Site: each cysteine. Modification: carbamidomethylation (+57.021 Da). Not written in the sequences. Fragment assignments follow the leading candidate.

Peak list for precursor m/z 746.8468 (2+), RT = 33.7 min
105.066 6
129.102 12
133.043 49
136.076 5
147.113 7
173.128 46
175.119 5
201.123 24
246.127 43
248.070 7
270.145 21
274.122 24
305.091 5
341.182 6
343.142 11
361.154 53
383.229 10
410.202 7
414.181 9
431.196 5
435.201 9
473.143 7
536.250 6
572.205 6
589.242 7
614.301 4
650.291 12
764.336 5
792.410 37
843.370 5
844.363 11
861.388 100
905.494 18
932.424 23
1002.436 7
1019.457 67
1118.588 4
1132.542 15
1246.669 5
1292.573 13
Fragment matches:
* 147.113 = y1
* 435.201 = y3
* 536.250 = y4
* 650.291 = y6
* 764.336 = y7
* 861.388 = y8
* 431.196 = y8^2
* 932.424 = y9
* 1019.457 = y10
* 1132.542 = y11
* 1292.573 = y12
* 201.123 = b2
* 361.154 = b3
* 129.102 = y1-H2O
* 843.370 = y8-H2O
* 844.363 = y8-NH3
* 1002.436 = y10-NH3
* 343.142 = b3-H2O
* 614.301 = b6-H2O
* 173.128 = a2
* 246.127 = internal CI-CO
* 274.122 = internal CI
* 133.043 = immonium C(cam)
Hits:
1. TVCISAPNGGTCQK (prob. 99%)
Chemical formula: C59H101N19O22S2; Calculated mass: 1491.6810 Da; Mass error: -1.3 ppm; Share of listed intensity explained: 77%; Bond coverage: 10 of 13; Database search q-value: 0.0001

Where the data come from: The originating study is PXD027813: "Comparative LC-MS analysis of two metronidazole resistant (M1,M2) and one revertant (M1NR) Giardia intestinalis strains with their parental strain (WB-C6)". Sample organism: Giardia lamblia ATCC 50803. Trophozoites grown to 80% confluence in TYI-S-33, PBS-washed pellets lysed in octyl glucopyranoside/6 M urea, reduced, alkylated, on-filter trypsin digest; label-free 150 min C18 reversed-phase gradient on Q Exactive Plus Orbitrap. Protease for the digest: trypsin. The instrument in this experiment was Q Exactive Plus; ions were fragmented by HCD.